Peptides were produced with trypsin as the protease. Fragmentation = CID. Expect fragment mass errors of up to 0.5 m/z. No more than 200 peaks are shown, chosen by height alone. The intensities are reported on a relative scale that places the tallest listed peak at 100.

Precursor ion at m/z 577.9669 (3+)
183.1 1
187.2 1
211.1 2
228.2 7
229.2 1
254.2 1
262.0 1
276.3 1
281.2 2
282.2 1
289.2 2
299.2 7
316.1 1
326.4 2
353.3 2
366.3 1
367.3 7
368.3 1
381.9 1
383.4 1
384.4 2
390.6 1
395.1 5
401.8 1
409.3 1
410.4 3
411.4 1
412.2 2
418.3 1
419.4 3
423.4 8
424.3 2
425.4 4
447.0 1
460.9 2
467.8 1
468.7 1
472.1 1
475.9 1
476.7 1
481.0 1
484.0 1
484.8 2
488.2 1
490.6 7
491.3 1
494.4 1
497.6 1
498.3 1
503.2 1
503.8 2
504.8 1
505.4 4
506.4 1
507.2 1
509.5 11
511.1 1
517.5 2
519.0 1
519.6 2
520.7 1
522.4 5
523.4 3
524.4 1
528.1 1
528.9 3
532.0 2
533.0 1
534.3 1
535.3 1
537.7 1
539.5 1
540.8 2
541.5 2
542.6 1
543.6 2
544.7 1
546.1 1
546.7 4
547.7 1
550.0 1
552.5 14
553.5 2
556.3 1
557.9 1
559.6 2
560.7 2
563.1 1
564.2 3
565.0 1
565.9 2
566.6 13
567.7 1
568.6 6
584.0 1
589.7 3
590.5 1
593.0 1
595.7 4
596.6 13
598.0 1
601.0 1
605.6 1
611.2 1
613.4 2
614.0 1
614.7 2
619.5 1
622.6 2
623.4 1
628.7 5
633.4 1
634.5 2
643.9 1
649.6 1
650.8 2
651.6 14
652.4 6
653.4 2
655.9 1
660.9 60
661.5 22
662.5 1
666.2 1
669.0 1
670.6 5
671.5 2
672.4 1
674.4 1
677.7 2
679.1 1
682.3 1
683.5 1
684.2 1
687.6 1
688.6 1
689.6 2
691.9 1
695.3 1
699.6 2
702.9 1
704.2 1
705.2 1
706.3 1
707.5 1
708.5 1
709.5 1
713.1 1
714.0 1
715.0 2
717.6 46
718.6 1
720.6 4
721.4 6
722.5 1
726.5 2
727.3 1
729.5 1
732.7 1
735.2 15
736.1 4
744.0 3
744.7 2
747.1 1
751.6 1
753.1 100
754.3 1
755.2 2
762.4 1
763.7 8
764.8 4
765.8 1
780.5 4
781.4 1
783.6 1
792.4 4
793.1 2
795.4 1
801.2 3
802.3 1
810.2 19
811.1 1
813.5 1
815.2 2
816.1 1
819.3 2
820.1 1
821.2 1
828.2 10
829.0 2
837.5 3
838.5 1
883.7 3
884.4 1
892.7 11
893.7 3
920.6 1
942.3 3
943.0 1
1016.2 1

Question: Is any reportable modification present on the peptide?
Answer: No, none.

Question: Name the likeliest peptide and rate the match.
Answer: LNAIESAIAKSESENR
Certainty: secure, 99%

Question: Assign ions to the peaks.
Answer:
- y14^2+, 753.1
- y12^2+, 660.9
- y13^2+, 717.6
- y15^2+, 810.2
- y11^2+, 596.6
- b2, 228.2
- b3, 299.2
- y6, 721.4
- y4, 505.4
- b9, 883.7
- y9^2+, 517.5
- y6 13C, 722.5
- y4 13C, 506.4

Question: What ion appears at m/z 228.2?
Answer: Identity of m/z 228.2: b2 - the first 2 residues (LN), charge 1+.

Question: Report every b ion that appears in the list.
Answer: b2, b3 and b9.